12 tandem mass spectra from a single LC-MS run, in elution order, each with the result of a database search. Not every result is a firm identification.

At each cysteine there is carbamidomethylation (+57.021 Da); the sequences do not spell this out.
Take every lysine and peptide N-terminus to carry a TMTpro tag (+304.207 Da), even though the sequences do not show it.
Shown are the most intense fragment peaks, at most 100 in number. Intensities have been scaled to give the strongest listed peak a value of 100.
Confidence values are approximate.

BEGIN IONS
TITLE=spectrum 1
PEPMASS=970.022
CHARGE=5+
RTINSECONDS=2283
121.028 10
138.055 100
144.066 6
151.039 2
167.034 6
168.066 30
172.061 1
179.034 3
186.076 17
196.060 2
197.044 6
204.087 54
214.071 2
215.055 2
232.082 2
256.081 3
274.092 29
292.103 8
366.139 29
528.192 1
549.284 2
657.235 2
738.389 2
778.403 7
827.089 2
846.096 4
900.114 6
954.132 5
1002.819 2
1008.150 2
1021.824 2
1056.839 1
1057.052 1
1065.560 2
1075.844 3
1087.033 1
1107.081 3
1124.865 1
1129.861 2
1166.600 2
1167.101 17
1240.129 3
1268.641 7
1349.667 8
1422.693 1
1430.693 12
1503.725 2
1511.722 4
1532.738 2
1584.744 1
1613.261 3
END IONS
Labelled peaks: none made
Best candidate: not identified

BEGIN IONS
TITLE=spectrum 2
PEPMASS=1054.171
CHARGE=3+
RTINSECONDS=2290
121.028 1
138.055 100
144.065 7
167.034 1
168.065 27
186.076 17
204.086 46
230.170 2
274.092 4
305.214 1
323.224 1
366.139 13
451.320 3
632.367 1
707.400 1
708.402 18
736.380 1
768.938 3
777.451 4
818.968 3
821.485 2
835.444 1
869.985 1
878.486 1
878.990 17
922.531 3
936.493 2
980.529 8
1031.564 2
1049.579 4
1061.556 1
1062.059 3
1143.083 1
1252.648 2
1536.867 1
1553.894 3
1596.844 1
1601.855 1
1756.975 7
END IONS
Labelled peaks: 451.32 y1 +K; 708.40 y3 +PC; 821.49 y4 +L; 922.53 y5 +T; 632.37 b4; 138.06 HexNAc fragment oxonium; 144.07 HexNAc fragment oxonium; 168.07 HexNAc-2H2O oxonium; 186.08 HexNAc-H2O oxonium; 204.09 HexNAc oxonium; 366.14 HexHexNAc oxonium; 777.45 Y0++; 878.99 Y1++; 980.53 Y2++; 1061.56 Y3++; 1553.89 Y0; 1756.98 Y1; 305.21 whole tag
Best candidate: GGNVTLPCK with an N-glycan of about 1607 Da, composition not settled
Confidence: fairly confident

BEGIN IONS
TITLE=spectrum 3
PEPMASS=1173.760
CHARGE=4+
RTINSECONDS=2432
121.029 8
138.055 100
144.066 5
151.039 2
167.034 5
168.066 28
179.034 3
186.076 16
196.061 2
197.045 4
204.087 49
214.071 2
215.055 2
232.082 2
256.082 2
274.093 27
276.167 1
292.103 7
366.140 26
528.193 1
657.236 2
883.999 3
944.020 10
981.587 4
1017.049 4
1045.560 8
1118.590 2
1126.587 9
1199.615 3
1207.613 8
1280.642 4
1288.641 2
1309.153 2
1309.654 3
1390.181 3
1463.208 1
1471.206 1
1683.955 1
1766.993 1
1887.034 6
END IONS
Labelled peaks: 276.17 y2 +TR; 981.59 b3 +KED; 138.06 HexNAc fragment oxonium; 144.07 HexNAc fragment oxonium; 168.07 HexNAc-2H2O oxonium; 186.08 HexNAc-H2O oxonium; 204.09 HexNAc oxonium; 274.09 NeuAc-H2O oxonium; 292.10 NeuAc oxonium; 366.14 HexHexNAc oxonium; 528.19 Hex2HexNAc oxonium; 657.24 HexHexNAcNeuAc oxonium; 944.02 Y1++; 1017.05 Y1+Fuc++; 1045.56 Y2++; 1118.59 Y2+Fuc++; 1126.59 Y3++; 1207.61 Y4++; 1288.64 Y5++; 1683.96 Y0; 1887.03 Y1
Best candidate: KEDALN[Glycan:HexNAc5Hex6Fuc1NeuAc3]ETR as its M+1 isotope
Confidence: fairly confident
Calculated mass: 4690.0028 Da; Bonds covered: 2 of 8; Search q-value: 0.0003; From protein: Clusterin (CLU, P10909)

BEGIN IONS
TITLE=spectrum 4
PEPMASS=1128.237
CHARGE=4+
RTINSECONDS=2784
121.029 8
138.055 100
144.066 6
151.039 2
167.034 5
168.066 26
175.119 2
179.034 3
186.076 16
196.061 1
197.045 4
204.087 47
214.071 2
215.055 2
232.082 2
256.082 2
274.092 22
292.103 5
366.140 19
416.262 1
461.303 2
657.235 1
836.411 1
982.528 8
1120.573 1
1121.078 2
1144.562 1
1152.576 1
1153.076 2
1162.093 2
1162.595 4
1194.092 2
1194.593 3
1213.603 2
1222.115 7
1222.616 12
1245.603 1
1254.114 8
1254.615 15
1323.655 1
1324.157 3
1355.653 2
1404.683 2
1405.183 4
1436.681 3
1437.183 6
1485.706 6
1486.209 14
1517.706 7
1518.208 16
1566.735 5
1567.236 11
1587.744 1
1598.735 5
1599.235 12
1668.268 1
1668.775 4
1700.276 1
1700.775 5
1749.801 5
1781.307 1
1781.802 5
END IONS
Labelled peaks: 175.12 y1 +R; 416.26 y3 +QI; 1162.60 y10; 982.53 b6; 1213.60 b8 +CA; 138.06 HexNAc fragment oxonium; 144.07 HexNAc fragment oxonium; 168.07 HexNAc-2H2O oxonium; 186.08 HexNAc-H2O oxonium; 204.09 HexNAc oxonium; 274.09 NeuAc-H2O oxonium; 292.10 NeuAc oxonium; 366.14 HexHexNAc oxonium; 657.24 HexHexNAcNeuAc oxonium; 836.41 Y1+++; 1152.58 Y0++; 1254.11 Y1++; 1355.65 Y2++; 1436.68 Y3++; 1517.71 Y4++; 1598.74 Y5++; 1153.08 Y0++ iso1; 1254.62 Y1++ iso1; 1437.18 Y3++ iso1; 1518.21 Y4++ iso1; 1599.24 Y5++ iso1
Best candidate: RGTFTDCALAN[Glycan:HexNAc4Hex5NeuAc2]M[Oxidation]TEQIR as its M+1 isotope
Confidence: fairly confident
Calculated mass: 4507.9047 Da; Bonds covered: 5 of 16; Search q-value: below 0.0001; From protein: Collagen alpha-2(VI) chain (COL6A2, P12110)

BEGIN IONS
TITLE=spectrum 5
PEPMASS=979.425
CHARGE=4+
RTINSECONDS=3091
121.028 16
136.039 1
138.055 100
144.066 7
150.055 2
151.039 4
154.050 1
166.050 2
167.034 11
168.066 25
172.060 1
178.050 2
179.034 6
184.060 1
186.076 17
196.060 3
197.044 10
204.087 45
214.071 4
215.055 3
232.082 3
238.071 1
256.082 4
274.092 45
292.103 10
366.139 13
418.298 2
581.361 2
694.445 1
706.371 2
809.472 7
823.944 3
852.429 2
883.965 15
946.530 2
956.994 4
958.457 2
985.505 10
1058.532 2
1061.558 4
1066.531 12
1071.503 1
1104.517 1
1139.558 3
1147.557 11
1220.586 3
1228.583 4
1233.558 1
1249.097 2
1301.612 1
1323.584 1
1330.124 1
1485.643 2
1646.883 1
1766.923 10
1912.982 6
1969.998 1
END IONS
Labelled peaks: none made
Best candidate: no peptide assigned

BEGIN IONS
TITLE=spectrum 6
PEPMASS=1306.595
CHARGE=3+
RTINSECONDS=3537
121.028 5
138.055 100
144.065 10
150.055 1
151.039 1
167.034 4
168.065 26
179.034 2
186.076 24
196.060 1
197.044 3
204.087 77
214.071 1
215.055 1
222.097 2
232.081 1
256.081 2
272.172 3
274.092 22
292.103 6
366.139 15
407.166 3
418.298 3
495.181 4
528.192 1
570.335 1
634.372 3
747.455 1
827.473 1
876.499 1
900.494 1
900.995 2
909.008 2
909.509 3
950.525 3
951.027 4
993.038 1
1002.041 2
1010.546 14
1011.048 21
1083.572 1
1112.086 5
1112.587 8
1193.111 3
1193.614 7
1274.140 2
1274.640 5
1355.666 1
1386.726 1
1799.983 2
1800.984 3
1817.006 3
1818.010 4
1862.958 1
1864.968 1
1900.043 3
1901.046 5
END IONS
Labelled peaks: 272.17 y2 +PR; 570.34 y5 +ANI; 827.47 y8 +GSL; 418.30 b1 +I; 634.37 b3 +TD; 747.46 b4 +I; 876.50 b5 +E; 138.06 HexNAc fragment oxonium; 144.07 HexNAc fragment oxonium; 168.07 HexNAc-2H2O oxonium; 186.08 HexNAc-H2O oxonium; 204.09 HexNAc oxonium; 274.09 NeuAc-H2O oxonium; 292.10 NeuAc oxonium; 366.14 HexHexNAc oxonium; 528.19 Hex2HexNAc oxonium; 909.01 Y0++; 1010.55 Y1++; 1083.57 Y1+Fuc++; 1112.09 Y2++; 1193.11 Y3++; 1274.14 Y4++; 1817.01 Y0; 909.51 Y0++ iso1; 1011.05 Y1++ iso1; 1112.59 Y2++ iso1; 1193.61 Y3++ iso1; 1274.64 Y4++ iso1; 1818.01 Y0 iso1
Best candidate: ITDIEN[Glycan:HexNAc5Hex4Fuc1NeuAc1]GSLANIPR
Confidence: fairly confident
Calculated mass: 3916.7630 Da; Bonds covered: 7 of 13; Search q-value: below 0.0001; From protein: Asporin (ASPN, Q9BXN1)

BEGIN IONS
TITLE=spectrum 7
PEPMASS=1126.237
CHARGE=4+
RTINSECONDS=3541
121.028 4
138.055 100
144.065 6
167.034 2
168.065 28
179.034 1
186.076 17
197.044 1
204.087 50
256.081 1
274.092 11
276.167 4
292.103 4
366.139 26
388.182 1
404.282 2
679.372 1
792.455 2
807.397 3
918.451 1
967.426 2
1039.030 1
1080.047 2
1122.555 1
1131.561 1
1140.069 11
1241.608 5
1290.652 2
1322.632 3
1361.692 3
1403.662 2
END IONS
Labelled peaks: 276.17 y2 +TR; 404.28 b1 +V; 807.40 b4 +CQD; 967.43 b5 +C; 1290.65 b8 +PLL; 1361.69 b9 +A; 138.06 HexNAc fragment oxonium; 144.07 HexNAc fragment oxonium; 168.07 HexNAc-2H2O oxonium; 186.08 HexNAc-H2O oxonium; 204.09 HexNAc oxonium; 366.14 HexHexNAc oxonium; 1140.07 Y1++; 1241.61 Y2++; 1322.63 Y3++; 1403.66 Y4++
Best candidate: VCQDCPLLAPLNDTR carrying about 2426 Da of N-glycan of unsettled composition
Confidence: fairly confident

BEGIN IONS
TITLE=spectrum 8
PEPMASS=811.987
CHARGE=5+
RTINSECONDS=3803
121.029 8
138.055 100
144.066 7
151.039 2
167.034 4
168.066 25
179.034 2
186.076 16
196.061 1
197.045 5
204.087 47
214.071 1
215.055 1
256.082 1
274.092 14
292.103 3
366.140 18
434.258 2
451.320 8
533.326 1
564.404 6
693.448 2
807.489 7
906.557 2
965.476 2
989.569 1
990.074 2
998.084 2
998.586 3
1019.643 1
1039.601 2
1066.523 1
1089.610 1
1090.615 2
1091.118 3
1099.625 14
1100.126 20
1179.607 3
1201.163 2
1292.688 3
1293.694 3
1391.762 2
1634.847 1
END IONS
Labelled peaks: 451.32 y1 +K; 564.40 y2 +L; 693.45 y3 +E; 807.49 y4 +N; 906.56 y5 +V; 1019.64 y6 +L; 434.26 b1 +E; 533.33 b2 +V; 1089.61 b7; 138.06 HexNAc fragment oxonium; 144.07 HexNAc fragment oxonium; 168.07 HexNAc-2H2O oxonium; 186.08 HexNAc-H2O oxonium; 204.09 HexNAc oxonium; 366.14 HexHexNAc oxonium; 998.08 Y0++; 1099.63 Y1++; 1201.16 Y2++; 998.59 Y0++ iso1; 1100.13 Y1++ iso1
Best candidate: EVNDTLLVNELK carrying about 2061 Da of N-glycan of unsettled composition
Confidence: fairly confident

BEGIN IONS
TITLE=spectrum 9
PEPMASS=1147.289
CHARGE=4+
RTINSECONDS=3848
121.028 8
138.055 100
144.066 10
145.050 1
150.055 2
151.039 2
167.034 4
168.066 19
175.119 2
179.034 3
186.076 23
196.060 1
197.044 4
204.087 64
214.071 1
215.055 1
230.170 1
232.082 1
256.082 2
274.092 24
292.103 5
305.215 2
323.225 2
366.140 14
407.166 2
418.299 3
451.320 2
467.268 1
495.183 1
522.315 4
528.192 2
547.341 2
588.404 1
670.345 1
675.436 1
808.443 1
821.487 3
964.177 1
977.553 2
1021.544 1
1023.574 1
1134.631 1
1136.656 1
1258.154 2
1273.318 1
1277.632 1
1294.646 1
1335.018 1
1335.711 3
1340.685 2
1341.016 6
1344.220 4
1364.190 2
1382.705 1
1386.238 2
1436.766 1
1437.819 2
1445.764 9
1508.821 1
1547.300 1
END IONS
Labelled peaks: 175.12 y1 +R; 522.32 y4 +PHL; 808.44 y7 +ANT; 1294.65 y12; 418.30 b1 +L; 588.40 b3 +GL; 675.44 b4 +S; 1023.57 b7 +FNS; 1136.66 b8 +I; 1508.82 b12; 1277.63 y12-NH3; 138.06 HexNAc fragment oxonium; 144.07 HexNAc fragment oxonium; 168.07 HexNAc-2H2O oxonium; 186.08 HexNAc-H2O oxonium; 204.09 HexNAc oxonium; 366.14 HexHexNAc oxonium; 528.19 Hex2HexNAc oxonium; 964.18 Y1+++; 1344.22 Y0++; 1445.76 Y1++; 1547.30 Y2++; 305.22 whole tag
Best candidate: LGLSFNSISAVDNGSLANTPHLR carrying about 1899 Da of N-glycan of unsettled composition
Confidence: fairly confident

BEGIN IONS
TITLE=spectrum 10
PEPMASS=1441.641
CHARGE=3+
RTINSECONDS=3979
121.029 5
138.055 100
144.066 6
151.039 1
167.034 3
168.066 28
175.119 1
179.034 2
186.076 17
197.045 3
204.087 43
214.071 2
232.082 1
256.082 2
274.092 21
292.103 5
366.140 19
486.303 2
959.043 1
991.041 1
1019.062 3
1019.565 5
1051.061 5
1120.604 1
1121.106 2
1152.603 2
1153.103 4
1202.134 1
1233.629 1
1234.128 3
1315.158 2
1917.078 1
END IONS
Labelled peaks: 175.12 y1 +R; 486.30 y4 +PTL; 1152.60 b8; 138.06 HexNAc fragment oxonium; 144.07 HexNAc fragment oxonium; 168.07 HexNAc-2H2O oxonium; 186.08 HexNAc-H2O oxonium; 204.09 HexNAc oxonium; 274.09 NeuAc-H2O oxonium; 292.10 NeuAc oxonium; 366.14 HexHexNAc oxonium; 1051.06 Y1++; 1233.63 Y3++; 1234.13 Y3++ iso1
Best candidate: M[Oxidation]IENGSLSFLPTLR, glycosylated (about 2425 Da of glycan, composition uncertain)
Confidence: fairly confident

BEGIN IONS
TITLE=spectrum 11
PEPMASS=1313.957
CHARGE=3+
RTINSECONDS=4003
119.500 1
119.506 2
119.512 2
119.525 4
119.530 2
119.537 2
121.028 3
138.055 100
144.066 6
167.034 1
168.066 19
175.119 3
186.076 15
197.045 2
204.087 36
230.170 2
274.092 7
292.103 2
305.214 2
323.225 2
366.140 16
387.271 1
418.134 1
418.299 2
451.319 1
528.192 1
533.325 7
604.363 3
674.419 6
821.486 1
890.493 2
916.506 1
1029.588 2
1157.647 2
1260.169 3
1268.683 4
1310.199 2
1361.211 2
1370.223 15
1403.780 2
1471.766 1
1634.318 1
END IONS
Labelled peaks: 175.12 y1 +R; 387.27 y3 +LV; 674.42 y6 +STV; 890.49 y8 +TD; 418.30 b1 +L; 533.33 b2 +D; 604.36 b3 +A; 916.51 b6 +PTN; 1029.59 b7 +L; 1157.65 b8 +Q; 1403.78 b10 +FV; 138.06 HexNAc fragment oxonium; 144.07 HexNAc fragment oxonium; 168.07 HexNAc-2H2O oxonium; 186.08 HexNAc-H2O oxonium; 204.09 HexNAc oxonium; 366.14 HexHexNAc oxonium; 528.19 Hex2HexNAc oxonium; 1268.68 Y0++; 1370.22 Y1++; 1471.77 Y2++; 305.21 whole tag
Best candidate: LDAPTNLQFVNETDSTVLVR, glycosylated (about 1403 Da of glycan, composition uncertain)
Confidence: fairly confident

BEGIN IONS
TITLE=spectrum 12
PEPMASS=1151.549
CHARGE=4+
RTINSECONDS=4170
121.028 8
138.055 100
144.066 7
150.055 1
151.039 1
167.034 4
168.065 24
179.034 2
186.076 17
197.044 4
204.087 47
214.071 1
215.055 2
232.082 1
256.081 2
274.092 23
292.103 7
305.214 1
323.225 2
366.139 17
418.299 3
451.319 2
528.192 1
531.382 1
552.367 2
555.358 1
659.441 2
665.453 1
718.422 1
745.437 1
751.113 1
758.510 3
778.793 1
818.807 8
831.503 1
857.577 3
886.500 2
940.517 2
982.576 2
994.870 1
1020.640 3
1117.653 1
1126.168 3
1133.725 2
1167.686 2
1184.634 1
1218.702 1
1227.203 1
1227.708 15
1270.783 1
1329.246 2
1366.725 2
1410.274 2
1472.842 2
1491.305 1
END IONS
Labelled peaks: none made
Best candidate: no reliable match

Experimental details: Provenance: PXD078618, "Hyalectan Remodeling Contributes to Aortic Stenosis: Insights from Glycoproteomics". This one is from Homo sapiens. Sample details: material: aortic valve leaflet; extract: guanidine HCl extract, glycopeptide enriched (HILIC-Z); multiplexed groups: control valve, noncalcified and calcified regions of diseased valve, pooled reference. The peptides result from digestion with trypsin. Measured on Orbitrap Ascend (HCD).